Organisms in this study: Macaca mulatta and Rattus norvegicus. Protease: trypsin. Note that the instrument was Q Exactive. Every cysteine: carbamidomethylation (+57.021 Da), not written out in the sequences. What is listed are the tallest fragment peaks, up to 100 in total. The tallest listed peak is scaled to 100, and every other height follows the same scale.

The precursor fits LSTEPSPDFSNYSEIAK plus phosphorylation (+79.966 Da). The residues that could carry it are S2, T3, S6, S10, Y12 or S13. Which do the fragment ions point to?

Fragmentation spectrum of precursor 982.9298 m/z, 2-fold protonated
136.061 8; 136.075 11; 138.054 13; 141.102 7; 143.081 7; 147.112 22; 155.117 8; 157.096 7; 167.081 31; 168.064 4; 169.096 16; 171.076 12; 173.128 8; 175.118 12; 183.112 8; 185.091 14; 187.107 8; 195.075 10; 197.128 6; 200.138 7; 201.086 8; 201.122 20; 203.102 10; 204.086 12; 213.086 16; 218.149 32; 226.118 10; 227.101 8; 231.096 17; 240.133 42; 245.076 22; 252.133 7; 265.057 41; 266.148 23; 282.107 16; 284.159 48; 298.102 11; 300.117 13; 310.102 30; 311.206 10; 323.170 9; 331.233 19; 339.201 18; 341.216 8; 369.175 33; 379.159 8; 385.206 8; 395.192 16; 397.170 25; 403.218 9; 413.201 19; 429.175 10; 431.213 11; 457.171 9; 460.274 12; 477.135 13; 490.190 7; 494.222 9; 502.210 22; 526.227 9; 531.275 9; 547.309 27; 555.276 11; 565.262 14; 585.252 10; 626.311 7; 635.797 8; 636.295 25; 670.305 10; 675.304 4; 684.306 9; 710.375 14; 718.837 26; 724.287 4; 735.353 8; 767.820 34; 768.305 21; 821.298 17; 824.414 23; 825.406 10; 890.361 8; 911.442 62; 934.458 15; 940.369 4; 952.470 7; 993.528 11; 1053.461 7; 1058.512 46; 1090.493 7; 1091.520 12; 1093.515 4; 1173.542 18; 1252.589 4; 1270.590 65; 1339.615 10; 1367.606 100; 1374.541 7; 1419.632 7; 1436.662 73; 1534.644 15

The modification sits at S6, so the peptide is LSTEPS(ph)PDFSNYSEIAK. It is S6, and not T3, that fits b4 at 431.213, y13^2+ at 767.820 and y13 at 1534.644. Looking at b4 at 431.213, y13^2+ at 767.820 and y13 at 1534.644, the match is with S6, not with S2. The site that agrees with y8 at 911.442, y9 at 1058.512 and y11 at 1270.590 is S6 and not S10.

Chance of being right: 99%
Interpreted peaks: 147.112 y1 | 218.149 y2 | 331.233 y3 | 460.274 y4 | 547.309 y5 | 710.375 y6 | 824.414 y7 | 911.442 y8 | 1058.512 y9 | 1173.542 y10 | 1270.590 y11 | 635.797 y11^2+ | 1534.644 y13 | 767.820 y13^2+ | 201.122 b2 | 431.213 b4 | 200.138 y2-18 | 1252.589 y11-18 | 1339.615 y12-98 | 670.305 y12-98^2+ | 1436.662 y13-98 | 718.837 y13-98^2+ | 183.112 b2-18 | 284.159 b3-18 | 413.201 b4-18 | 173.128 a2 | 403.218 a4 | 477.135 internal PS(ph)PD | 724.287 internal PDFSNY | 136.075 Imm-Y